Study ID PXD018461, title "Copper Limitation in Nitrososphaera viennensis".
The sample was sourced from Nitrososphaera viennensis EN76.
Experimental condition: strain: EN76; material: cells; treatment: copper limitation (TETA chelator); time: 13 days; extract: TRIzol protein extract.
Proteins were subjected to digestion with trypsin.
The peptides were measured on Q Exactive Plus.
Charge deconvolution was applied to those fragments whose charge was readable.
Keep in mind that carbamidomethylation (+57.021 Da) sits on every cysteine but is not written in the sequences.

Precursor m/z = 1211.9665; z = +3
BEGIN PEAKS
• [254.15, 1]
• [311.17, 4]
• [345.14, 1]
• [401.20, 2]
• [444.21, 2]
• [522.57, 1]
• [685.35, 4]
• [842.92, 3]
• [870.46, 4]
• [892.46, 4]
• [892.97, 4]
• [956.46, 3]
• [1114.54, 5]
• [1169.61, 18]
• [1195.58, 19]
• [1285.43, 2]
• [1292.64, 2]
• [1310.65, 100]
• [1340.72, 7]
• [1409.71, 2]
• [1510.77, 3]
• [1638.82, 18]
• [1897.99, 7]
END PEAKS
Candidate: ASLEGQVETLRGVTENVIVGATVPVGTGMVDLYMK (0.90)
Modifications: none
Calculated monoisotopic mass: 3632.8794 Da
Precursor error: -0.5 ppm
Share of listed intensity explained: 82%
Bond coverage: 11 of 34
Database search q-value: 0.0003
Protein match: Multifunctional fusion protein (rpoA, A0A060HJ87)
Organism: Nitrososphaera viennensis
Ion assignments:
* 1310.65 = y12
* 1195.58 = y11-H2O
* 1638.82 = y16
* 1340.72 = b13
* 1114.54 = y10
* 685.35 = b7
* 892.46 = b17²⁺
* 842.92 = b16²⁺
* 1510.77 = y14
* 956.46 = y8
* 401.20 = b4
* 1409.71 = y13
* 444.21 = VTEN internal
* 1292.64 = y12-H2O
* 345.14 = TEN internal
* 254.15 = b3-H2O